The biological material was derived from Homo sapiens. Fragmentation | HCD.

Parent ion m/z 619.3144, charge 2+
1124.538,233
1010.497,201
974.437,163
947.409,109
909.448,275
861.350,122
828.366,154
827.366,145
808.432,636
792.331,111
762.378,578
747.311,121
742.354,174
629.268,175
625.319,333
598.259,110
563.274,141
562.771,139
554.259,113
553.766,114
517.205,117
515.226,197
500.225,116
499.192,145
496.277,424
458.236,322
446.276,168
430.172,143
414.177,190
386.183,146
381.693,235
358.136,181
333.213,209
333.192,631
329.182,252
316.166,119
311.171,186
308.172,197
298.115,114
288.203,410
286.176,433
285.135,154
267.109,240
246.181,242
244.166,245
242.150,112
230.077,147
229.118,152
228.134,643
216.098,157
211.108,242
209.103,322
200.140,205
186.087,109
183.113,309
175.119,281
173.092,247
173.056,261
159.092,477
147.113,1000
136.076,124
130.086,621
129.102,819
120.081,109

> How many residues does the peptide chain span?
Number of residues: 10.

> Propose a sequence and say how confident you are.
1. INTFHQ(+0.98)YSVK: 0.99

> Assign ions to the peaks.
m/z 147.113: y1
m/z 129.102: y1-H2O
m/z 228.134: b2
m/z 130.086: y1-NH3
m/z 762.378: y6
m/z 496.277: y4
m/z 625.319: y5
m/z 458.236: b4-H2O
m/z 909.448: y7
m/z 329.182: b3
m/z 246.181: y2
m/z 211.108: b2-NH3
m/z 267.109: int. HQ(+0.98)
m/z 381.693: y6^2
m/z 1124.538: y9
m/z 333.213: y3
m/z 200.140: a2
m/z 1010.497: y8
m/z 515.226: int. TFHQ(+0.98)
m/z 414.177: int. FHQ(+0.98)
m/z 311.171: b3-H2O
m/z 742.354: b6
m/z 974.437: b8-H2O
m/z 216.098: int. NT
m/z 285.135: int. FH
m/z 386.183: int. TFH
m/z 430.172: int. HQ(+0.98)Y
m/z 563.274: y9^2 isotope
m/z 562.771: y9^2
m/z 136.076: immonium Y
m/z 517.205: int. HQ(+0.98)YS
m/z 500.225: int. NTFH
m/z 553.766: y9-H2O^2
m/z 554.259: y9-NH3^2
m/z 120.081: immonium F

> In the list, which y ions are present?
y1, y2, y3, y4, y5, y6, y7, y8 and y9.